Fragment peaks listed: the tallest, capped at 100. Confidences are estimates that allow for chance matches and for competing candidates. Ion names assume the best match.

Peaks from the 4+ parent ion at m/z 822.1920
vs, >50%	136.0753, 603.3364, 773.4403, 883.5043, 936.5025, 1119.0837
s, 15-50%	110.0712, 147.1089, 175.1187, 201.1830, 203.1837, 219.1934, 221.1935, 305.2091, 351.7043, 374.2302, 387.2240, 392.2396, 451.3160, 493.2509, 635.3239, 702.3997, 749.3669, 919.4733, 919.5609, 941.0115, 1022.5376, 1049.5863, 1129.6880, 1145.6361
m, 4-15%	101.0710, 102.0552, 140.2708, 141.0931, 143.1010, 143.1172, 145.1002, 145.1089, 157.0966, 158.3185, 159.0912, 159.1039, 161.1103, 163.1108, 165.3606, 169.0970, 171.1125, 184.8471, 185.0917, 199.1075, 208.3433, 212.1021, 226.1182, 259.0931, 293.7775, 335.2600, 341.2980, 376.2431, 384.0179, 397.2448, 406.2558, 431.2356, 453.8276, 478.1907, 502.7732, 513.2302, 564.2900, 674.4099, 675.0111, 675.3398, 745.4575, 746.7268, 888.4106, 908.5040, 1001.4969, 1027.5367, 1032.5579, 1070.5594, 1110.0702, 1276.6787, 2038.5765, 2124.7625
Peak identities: 175.1187 y1 | 493.2509 y5 | 564.2900 y6 | 635.3239 y7 | 749.3669 y8 | 919.4733 y10 | 1032.5579 y11 | 1145.6361 y12 | 1276.6787 y13 | 883.5043 y15^2 | 941.0115 y16^2 | 1070.5594 y19^2 | 1119.0837 y20^2 | 392.2396 b1 | 603.3364 b3 | 702.3997 b4 | 773.4403 b5 | 936.5025 b6 | 1049.5863 b7 | 1110.0702 y20-H2O^2 | 674.4099 a4 | 143.1172 internal VA-CO | 157.0966 internal PS-CO | 171.1125 internal VA | 185.0917 internal PS | 212.1021 internal PN | 136.0753 immonium Y | 305.2091 tag ion
Best hit: (itraq8)-SPNVAYIPSGDN(deam)GK(itraq8)MLLGLNAAGFGGR [confident, 98%]
Chemical formula: C131[13C]14H233N39[15N]2O43S; Share of listed intensity explained: 57%; Bonds covered: 18 of 26; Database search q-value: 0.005; Neutral mass: 3284.739 Da

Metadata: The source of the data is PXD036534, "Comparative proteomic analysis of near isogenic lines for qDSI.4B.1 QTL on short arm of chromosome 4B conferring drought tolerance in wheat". The origin of the sample is Triticum aestivum. Digestion was done with trypsin. Data were collected on Q Exactive HF.